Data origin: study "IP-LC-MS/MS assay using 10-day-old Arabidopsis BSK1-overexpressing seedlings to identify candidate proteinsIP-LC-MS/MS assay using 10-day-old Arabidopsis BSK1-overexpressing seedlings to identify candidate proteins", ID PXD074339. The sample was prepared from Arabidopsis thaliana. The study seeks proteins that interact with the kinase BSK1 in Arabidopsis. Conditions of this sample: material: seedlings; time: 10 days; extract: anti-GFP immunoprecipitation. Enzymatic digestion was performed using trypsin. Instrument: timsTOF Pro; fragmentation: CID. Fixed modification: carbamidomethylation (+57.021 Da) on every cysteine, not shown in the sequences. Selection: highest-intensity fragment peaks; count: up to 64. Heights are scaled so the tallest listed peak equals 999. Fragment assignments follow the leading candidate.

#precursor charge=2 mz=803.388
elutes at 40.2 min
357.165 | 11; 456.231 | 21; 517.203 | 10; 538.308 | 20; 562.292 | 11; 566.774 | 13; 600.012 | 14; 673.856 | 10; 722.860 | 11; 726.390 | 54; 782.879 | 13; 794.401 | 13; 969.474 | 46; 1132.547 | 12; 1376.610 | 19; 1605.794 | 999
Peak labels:
456.231: b4-18
566.774: y9^2
726.390: y6
969.474: y8
1132.547: y9
Top hit: SWTVYNEPDPELR, 90%
Explained intensity: 11%
Bond coverage: 3 of 12
Neutral mass: 1604.761 Da
Order not fixed by the main ion series: S1-V4, N6-E7, P8-R13